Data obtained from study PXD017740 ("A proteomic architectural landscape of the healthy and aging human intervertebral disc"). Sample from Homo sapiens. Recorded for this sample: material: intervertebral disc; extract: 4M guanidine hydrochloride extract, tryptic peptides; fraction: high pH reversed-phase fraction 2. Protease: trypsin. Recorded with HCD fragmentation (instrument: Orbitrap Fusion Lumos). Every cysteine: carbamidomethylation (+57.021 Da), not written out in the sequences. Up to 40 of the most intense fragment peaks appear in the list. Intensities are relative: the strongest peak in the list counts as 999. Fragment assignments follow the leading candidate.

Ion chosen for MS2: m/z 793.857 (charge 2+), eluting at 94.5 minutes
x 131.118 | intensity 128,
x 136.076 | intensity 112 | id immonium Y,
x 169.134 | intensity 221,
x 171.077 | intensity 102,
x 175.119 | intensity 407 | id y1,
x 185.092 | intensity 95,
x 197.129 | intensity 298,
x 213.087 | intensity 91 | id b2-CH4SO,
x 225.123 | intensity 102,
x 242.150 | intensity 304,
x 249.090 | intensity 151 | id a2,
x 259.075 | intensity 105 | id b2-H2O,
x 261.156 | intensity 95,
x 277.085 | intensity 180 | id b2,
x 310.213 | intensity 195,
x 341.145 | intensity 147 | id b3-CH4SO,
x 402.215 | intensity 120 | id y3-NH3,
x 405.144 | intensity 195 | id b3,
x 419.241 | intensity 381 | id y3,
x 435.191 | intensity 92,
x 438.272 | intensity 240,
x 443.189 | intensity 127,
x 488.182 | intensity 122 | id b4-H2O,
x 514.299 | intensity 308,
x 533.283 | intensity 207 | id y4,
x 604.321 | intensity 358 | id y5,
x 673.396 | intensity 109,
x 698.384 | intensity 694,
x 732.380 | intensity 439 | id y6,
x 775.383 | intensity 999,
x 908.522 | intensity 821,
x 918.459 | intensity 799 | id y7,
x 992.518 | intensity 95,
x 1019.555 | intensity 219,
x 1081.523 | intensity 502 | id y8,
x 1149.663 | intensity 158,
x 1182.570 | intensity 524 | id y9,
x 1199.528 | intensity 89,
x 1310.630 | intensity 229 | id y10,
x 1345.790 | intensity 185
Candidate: M[+15.9949]EQTYWQANPFR
P(correct): 0.99
Could also be: n/a
Chemical formula: C71H99N19O21S
Calculated mass: 1585.6984 Da
Explained intensity: 47%
Backbone bonds with an ion: 9 of 11
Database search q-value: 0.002
Protein match: Cartilage oligomeric matrix protein (COMP, P49747)
Protein positions: 617-628
Measured neutral mass: 1585.699 Da
Cleavage: one end was not made by the enzyme
Residues the ladder does not order: M1-E2, P10-F11